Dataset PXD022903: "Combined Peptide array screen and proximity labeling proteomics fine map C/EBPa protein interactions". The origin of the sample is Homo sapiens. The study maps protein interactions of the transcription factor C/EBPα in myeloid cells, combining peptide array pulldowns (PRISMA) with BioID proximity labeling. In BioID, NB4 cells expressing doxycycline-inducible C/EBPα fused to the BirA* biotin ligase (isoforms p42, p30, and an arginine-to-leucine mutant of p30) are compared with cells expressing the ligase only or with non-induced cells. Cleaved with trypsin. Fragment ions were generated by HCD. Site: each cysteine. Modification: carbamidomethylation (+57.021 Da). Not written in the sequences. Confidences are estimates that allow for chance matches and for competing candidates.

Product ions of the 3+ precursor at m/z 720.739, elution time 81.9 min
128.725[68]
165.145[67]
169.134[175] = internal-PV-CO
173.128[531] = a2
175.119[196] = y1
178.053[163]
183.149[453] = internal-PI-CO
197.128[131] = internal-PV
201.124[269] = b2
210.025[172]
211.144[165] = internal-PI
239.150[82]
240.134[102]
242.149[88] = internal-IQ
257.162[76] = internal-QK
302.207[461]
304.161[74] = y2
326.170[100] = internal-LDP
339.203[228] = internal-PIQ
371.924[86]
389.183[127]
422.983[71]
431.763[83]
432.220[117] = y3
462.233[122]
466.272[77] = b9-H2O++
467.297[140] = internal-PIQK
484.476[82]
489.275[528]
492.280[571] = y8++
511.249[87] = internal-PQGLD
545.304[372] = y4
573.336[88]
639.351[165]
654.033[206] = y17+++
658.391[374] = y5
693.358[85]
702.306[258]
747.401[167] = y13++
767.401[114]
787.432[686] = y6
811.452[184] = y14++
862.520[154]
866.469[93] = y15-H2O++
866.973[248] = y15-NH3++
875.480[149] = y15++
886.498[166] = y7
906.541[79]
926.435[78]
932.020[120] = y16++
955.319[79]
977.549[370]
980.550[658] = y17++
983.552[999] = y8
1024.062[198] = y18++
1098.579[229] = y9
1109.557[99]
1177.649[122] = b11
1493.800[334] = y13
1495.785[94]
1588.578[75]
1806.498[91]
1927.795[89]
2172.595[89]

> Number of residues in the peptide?
19 residues in total.

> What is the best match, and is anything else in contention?
ISPIQKPQGLDPVEILQER
Estimated confidence: confident